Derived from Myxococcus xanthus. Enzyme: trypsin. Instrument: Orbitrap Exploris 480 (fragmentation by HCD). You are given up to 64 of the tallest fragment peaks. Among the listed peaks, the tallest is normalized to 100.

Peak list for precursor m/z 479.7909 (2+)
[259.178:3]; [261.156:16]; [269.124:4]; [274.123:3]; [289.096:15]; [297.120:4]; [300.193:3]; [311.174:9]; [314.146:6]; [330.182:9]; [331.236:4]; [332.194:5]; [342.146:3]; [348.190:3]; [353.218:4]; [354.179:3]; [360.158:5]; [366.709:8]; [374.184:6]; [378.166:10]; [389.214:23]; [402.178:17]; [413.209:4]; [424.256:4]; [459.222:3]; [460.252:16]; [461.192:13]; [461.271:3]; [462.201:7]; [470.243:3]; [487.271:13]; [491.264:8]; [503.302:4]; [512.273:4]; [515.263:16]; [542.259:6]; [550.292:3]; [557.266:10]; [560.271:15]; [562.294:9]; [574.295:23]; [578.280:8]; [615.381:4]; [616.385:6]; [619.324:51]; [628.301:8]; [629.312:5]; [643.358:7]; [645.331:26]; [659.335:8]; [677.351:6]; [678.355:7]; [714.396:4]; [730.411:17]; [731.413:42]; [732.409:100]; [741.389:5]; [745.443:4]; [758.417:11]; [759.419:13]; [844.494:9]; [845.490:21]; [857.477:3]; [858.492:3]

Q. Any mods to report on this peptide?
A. Yes. Modification(s): carbamidomethylation on C6.

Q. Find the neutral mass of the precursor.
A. In daltons, 957.567, from (m/z − 1.00728) × 2.

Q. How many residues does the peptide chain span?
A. Residues: 9.

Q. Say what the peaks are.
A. 331.236 (y(3)+ +LKA), 491.264 (y(4)+ +C(cam)), 619.324 (y(6)+ +GA), 732.409 (y(7)+ +L), 366.709 (y(7)++), 845.490 (y(8)+ +L), 289.096 (internal-GAC(cam)), 402.178 (internal-LGAC(cam))

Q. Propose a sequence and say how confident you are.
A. LLLGAC(cam)LKA (prob. 0.99)
Probably co-isolated: TEFTVVLANAGANK [z=3] - 261.156 (y(2)+), 332.194 (y(3)+), 378.166 (b(3)+), 389.214 (y(4)+), 460.252 (y(5)+), 574.295 (y(6)+), 578.280 (b(5)+), 645.331 (y(7)+), 677.351 (b(6)+), 758.417 (y(8)+)